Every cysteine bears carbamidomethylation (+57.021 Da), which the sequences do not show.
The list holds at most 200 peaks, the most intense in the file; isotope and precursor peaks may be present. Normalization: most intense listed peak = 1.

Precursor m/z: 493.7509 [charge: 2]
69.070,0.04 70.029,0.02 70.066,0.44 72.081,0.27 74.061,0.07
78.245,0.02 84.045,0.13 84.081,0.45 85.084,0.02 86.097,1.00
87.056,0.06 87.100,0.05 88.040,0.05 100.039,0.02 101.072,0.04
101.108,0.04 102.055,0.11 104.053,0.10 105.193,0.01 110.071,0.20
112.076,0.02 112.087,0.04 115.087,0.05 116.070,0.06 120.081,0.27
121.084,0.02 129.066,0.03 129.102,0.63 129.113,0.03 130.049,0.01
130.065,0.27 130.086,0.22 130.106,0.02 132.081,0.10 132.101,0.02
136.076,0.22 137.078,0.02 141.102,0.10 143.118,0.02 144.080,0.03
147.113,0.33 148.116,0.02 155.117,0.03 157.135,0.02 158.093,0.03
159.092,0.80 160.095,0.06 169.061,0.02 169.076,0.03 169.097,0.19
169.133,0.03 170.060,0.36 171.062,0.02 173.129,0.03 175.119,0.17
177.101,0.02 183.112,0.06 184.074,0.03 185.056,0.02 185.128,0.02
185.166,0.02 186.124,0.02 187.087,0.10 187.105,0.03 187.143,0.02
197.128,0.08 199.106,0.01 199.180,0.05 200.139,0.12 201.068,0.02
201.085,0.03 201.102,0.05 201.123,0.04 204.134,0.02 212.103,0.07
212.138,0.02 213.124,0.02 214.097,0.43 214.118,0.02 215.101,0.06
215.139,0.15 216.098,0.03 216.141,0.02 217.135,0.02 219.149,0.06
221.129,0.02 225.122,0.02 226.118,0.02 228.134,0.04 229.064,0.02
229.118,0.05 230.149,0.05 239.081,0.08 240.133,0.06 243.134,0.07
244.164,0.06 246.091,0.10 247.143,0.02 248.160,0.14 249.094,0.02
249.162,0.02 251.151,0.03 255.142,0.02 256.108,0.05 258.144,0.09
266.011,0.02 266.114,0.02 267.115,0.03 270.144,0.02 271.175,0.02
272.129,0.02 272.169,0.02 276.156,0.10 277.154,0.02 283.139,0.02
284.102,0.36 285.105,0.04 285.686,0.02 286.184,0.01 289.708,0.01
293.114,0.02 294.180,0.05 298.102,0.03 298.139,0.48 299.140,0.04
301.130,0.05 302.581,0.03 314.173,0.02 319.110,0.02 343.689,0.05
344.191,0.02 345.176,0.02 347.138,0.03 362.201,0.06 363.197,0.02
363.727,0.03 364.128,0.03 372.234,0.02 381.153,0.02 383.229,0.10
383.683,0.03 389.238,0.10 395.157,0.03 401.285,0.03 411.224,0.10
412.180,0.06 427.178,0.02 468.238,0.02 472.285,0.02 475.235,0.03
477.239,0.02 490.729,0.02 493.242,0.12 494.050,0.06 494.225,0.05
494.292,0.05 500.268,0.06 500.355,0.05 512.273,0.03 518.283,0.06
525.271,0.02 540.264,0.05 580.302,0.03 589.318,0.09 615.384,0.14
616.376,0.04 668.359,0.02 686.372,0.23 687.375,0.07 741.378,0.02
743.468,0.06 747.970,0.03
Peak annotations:
- P immonium, 70.07
- E-H2O immonium, 84.05
- K-NH3 immonium, 84.08
- K-NH3 immonium 13C, 85.08
- L/I immonium, 86.10
- N immonium, 87.06
- L/I immonium 13C, 87.10
- K immonium, 101.11
- E immonium, 102.06
- y1-H2O, 129.10
- y1-NH3, 130.09
- y1, 147.11
- y1 13C, 148.12
- W immonium, 159.09
- W immonium 13C, 160.10
- y2-H2O, 258.14
- y2, 276.16
- int. NPA, 283.14
- b2-NH3, 284.10
- b2-NH3 13C, 285.11
- int. PAE, 298.14
- int. PAE 13C, 299.14
- b2, 301.13
- int. AEI, 314.17
- y6++, 343.69
- y6++ 13C, 344.19
- b3-NH3, 381.15
- y3, 389.24
- int. PAEI, 411.22
- int. NPAE, 412.18
- y4-H2O, 500.27
- y4, 518.28
- int. PAEIE, 540.26
- y5, 589.32
- y6-H2O, 668.36
- y6, 686.37
- y6 13C, 687.38
Likeliest peptide: WNPAEIEK (99%)
Mods: none
Calculated monoisotopic mass: 985.4869 Da
Precursor mass error: +0.4 ppm
Intensity explained: 47%
Protein's organism: Plasmodium falciparum
Measured neutral mass: 985.487 Da
Order not fixed by the main ion series: W1-N2

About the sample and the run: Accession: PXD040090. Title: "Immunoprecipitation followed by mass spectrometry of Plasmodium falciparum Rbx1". Material from Plasmodium falciparum 3D7 was analysed. Parasite lysates (NP-40) immunoprecipitated with Myc-Trap beads; eluates stacked on SDS-PAGE, in-gel trypsin digestion; LC-MS/MS on Q Exactive HF with HCD fragmentation. Sample details: genotype: episomal PfRbx1-myc expression; treatment: Myc-Trap immunoprecipitation; extract: anti-Myc immunoprecipitate eluate. Digestion was done with trypsin. Which instrument and fragmentation? Q Exactive HF and HCD.